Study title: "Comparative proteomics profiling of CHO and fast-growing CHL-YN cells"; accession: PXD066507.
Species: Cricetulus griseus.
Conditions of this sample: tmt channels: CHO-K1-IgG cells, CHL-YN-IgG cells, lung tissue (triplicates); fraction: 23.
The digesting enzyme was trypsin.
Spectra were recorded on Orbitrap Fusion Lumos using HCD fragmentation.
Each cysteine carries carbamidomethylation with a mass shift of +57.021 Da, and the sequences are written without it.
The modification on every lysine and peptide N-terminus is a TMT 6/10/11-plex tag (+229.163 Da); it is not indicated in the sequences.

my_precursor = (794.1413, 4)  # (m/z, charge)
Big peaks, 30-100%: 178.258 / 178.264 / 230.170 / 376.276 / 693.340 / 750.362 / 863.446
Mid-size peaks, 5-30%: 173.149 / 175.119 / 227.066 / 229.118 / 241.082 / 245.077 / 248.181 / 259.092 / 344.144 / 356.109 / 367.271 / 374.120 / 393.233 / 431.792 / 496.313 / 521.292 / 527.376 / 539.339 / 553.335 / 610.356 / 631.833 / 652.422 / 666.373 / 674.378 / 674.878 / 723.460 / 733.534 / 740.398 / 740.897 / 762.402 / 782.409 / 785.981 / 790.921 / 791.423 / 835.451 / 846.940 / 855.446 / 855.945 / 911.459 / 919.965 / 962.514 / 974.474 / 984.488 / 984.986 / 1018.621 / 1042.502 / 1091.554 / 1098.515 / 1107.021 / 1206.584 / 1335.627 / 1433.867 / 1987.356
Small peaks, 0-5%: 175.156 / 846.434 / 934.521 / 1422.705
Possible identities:
1. YQGDGIVEDEEETMENNEEKK, 0.99
Elemental formula: C125[13C]12H216N29[15N]3O51S; Calculated monoisotopic mass: 3172.5327 Da; Explained intensity: 72%; Cleavages seen: 19 of 20; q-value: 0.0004; Order not fixed by the main ion series: G3-D4
Matched peaks:
- 227.066: ED-H2O internal
- 229.118: VE internal
- 230.170: cleaved tag
- 241.082: EE-H2O internal
- 245.077: ED internal
- 259.092: EE internal
- 344.144: VED internal
- 356.109: EDE-H2O internal
- 367.271: y2++
- 374.120: EDE internal
- 376.276: y1
- 393.233: b1
- 431.792: y3++
- 496.313: y4++
- 521.292: b2
- 553.335: y5++
- 610.356: y6++
- 674.878: y7++
- 693.340: b4
- 733.534: y2
- 740.398: y8++
- 740.897: y8++ isotope
- 750.362: b5
- 782.409: y9-NH3++
- 790.921: y9++
- 791.423: y9++ isotope
- 835.451: a6
- 855.446: y10++
- 863.446: b6
- 911.459: y11-NH3++
- 919.965: y11++
- 934.521: a7
- 962.514: b7
- 984.488: y12++
- 984.986: y12++ isotope
- 1091.554: b8
- 1206.584: b9
- 1335.627: b10